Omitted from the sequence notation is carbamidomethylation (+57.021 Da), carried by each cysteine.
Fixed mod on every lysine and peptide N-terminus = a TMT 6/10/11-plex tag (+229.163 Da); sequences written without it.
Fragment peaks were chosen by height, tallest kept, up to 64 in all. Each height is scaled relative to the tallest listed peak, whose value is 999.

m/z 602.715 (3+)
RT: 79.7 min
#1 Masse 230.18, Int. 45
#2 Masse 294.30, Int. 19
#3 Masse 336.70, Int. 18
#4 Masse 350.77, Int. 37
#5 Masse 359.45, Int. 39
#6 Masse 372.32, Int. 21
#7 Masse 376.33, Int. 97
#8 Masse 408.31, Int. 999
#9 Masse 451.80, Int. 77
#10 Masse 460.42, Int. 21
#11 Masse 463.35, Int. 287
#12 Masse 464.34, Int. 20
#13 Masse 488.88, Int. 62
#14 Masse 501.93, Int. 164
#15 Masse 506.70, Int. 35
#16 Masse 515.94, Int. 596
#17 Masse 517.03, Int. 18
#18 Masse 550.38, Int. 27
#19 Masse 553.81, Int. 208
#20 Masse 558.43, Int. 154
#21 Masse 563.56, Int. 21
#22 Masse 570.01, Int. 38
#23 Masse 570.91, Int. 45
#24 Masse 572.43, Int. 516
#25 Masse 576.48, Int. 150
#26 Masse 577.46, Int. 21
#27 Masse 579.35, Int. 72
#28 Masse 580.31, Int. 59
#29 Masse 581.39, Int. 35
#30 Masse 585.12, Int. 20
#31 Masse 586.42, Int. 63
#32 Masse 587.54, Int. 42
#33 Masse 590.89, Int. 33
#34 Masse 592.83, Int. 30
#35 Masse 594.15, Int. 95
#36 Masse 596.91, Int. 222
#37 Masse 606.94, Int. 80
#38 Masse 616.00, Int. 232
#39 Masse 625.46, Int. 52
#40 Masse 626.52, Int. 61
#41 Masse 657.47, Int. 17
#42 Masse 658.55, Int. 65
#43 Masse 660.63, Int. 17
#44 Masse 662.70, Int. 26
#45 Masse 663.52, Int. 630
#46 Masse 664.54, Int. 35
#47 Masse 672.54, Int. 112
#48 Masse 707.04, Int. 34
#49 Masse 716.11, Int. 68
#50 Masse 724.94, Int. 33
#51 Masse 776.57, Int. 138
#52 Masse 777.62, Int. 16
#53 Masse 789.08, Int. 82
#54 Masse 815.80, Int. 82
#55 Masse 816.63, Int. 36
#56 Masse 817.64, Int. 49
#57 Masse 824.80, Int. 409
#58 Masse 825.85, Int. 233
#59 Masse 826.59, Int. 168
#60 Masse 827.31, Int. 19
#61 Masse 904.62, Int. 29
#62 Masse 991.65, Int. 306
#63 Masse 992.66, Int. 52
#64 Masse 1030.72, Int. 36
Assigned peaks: 350.77 is b2^2; 376.33 is y1; 408.31 is b3^2; 451.80 is b4^2; 463.35 is y2; 464.34 is y2+i; 515.94 is b5^2; 553.81 is y8^2; 558.43 is y3-H2O; 572.43 is b6^2; 576.48 is y3; 577.46 is y3+i; 596.91 is precursor-H2O^3; 606.94 is b7-H2O^2; 616.00 is b7^2; 663.52 is y4; 664.54 is y4+i; 672.54 is a2 or b8^2; 716.11 is b9^2; 776.57 is y5; 777.62 is y5+i; 904.62 is y6; 991.65 is y7; 992.66 is y7+i; 1030.72 is b5
Proposed sequence: KLDSQISLSK [99%]
Calculated mass: 1805.1231 Da
Share of listed intensity explained: 68%
Cleavages seen: 8 of 9
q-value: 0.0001
Order not shown by the fragments: K1-L2

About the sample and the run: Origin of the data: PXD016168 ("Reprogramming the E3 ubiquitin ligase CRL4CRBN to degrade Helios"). The origin of the sample is Homo sapiens. Recorded for this sample: run type: fraction series; strain: Jurkat; material: cells; health: T-cell acute lymphoblastic leukemia cell line; time: 4 hours; tmt channels: vehicle (DMSO) x3, ALV1 1 µM, ALV2 1 µM; fraction: 12. Protease: trypsin. Spectra were acquired by CID fragmentation; the instrument was Orbitrap Fusion Lumos. Fragment masses are of low resolution, good to about 0.5 m/z.